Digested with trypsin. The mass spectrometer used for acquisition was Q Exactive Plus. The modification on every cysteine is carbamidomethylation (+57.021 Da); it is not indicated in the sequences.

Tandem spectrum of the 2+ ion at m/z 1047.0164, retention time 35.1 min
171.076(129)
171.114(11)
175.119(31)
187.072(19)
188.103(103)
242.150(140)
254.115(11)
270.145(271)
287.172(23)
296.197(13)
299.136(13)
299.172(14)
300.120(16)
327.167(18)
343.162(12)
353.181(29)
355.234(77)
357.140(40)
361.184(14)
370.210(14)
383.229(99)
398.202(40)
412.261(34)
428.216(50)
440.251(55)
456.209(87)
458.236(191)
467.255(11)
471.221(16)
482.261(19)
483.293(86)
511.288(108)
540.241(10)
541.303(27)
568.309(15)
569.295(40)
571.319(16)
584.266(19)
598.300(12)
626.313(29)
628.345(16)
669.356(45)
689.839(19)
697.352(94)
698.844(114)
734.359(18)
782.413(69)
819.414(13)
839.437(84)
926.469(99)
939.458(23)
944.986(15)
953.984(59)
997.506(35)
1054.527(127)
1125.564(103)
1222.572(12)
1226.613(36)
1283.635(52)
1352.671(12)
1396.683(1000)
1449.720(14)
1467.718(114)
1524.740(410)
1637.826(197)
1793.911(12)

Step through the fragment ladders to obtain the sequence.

With a charge of 2+, the precursor at m/z 1047.0164 amounts to 2092.018 Da as a neutral molecule.

y-ion ladder, read starting at the C-terminus, from H2O plus a proton (19.018):
y1 175.119: +156.101 = R
y(n) 361.184: +186.065 = possibly W, or A + D, or E + G (order not shown)
y(n) 458.236: +97.052 = P
y(n) 571.319: +113.083 = L/I
y(n) 628.345: +57.026 = G
y(n) 782.413: +154.068 = possibly G + P (order not shown)
y(n) 839.437: +57.024 = G
y(n) 926.469: +87.032 = S
y(n) 997.506: +71.037 = A
y(n) 1054.527: +57.021 = G
y(n) 1125.564: +71.037 = A
y(n) 1226.613: +101.049 = T
y(n) 1283.635: +57.022 = G
y(n) 1396.683: +113.048 = P(+15.99)
y(n) 1467.718: +71.035 = A
y(n) 1524.740: +57.022 = G
y(n) 1637.826: +113.086 = L/I
y(n) 1793.911: +156.085 = possibly R, or G + V (order not shown)
Mass difference, last y ion to MH+: 299.11 = a gap of unknown composition

b-ion series, N-terminus onward, starting at 1.007 (a proton):
b(n) 187.072: +186.065 = possibly W, or A + D, or E + G (order not shown)
b(n) 300.120: +113.048 = P(+15.99)
b(n) 357.140: +57.020 = G
b(n) 456.209: +99.069 = V
b(n) 569.295: +113.086 = L/I
b(n) 626.313: +57.018 = G
b(n) 697.352: +71.039 = A

Result: [186.065]P[Oxidation]GVLGAP[Oxidation]GTAGASG[154.068]GLP[186.065]R, incomplete where a mass is shown. L = Leu or Ile.

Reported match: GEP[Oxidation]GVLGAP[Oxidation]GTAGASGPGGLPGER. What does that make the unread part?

GE weighs 186.064, for the gap of 186.065.
PG weighs 154.074, for the gap of 154.068.
GE weighs 186.064, for the gap of 186.065.
Its calculated mass is 2092.019 Da, and the precursor gives 2092.018.

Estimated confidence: 90%
Fragment matches:
* 171.08 = int(P[Oxidation]G)
* 171.11 = int(LG)
* 175.12 = y(1)
* 187.07 = b(2)
* 242.15 = int(LGA)
* 270.15 = int(P[Oxidation]GV)
* 299.14 = int(GAP[Oxidation]G)
* 300.12 = b(3)
* 343.16 = int(AP[Oxidation]GT)
* 357.14 = b(4)
* 361.18 = y(3)
* 383.23 = int(P[Oxidation]GVL)
* 428.22 = a(5)
* 440.25 = int(P[Oxidation]GVLG)
* 456.21 = b(5)
* 458.24 = y(4)
* 471.22 = int(P[Oxidation]GTAGA)
* 511.29 = int(P[Oxidation]GVLGA)
* 569.30 = b(6)
* 571.32 = y(5)
* 626.31 = b(7)
* 628.35 = y(6)
* 669.36 = a(8)
* 689.84 = y(16)-H2O²⁺
* 697.35 = b(8)
* 698.84 = y(16)²⁺
* 734.36 = y(17)²⁺
* 782.41 = y(8)
* 819.41 = y(19)²⁺
* 839.44 = y(9)
* 926.47 = y(10)
* 944.99 = y(22)-H2O²⁺
* 953.98 = y(22)²⁺
* 997.51 = y(11)
* 1054.53 = y(12)
* 1125.56 = y(13)
* 1226.61 = y(14)
* 1283.64 = y(15)
* 1396.68 = y(16)
* 1449.72 = y(17)-H2O
* 1467.72 = y(17)
* 1524.74 = y(18)
* 1637.83 = y(19)
* 1793.91 = y(21)